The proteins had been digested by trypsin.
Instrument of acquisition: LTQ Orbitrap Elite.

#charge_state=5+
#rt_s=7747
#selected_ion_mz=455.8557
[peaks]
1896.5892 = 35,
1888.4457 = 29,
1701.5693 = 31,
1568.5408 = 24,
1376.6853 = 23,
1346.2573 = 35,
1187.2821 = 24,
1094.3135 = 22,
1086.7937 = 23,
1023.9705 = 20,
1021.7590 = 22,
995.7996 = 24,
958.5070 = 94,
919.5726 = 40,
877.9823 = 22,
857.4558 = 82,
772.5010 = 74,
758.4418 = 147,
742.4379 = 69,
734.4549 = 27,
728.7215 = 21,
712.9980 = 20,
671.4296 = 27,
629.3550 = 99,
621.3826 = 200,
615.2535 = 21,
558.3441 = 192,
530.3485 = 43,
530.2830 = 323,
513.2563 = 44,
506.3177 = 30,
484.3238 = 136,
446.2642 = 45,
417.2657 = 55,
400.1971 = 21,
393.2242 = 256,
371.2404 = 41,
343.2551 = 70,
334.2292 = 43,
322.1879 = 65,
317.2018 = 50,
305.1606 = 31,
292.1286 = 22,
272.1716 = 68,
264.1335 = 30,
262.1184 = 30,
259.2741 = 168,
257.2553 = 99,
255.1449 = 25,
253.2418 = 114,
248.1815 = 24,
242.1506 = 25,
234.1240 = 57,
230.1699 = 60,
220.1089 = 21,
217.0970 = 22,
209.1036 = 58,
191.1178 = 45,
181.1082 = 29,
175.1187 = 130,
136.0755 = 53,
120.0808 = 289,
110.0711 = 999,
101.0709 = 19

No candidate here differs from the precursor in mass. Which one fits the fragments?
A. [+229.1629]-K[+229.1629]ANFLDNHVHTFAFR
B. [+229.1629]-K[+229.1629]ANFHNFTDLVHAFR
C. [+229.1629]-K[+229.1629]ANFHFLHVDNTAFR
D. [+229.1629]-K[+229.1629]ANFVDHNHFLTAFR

B, i.e. [+229.1629]-K[+229.1629]ANFHNFTDLVHAFR. How many b and y ions match? 5 for A, 10 for B, 5 for C and 5 for D.

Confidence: 0.99
Assignments: 110.0711 (imm. H); 120.0808 (imm. F); 175.1187 (y1); 181.1082 (int HA-CO); 209.1036 (int HA); 230.1699 (intact tag); 234.1240 (int NF-CO); 262.1184 (int NF); 305.1606 (y2-NH3); 322.1879 (y2); 393.2242 (y3); 513.2563 (y4-NH3); 530.2830 (y4); 629.3550 (y5); 742.4379 (y6); 772.5010 (b3); 857.4558 (y7); 919.5726 (b4); 958.5070 (y8)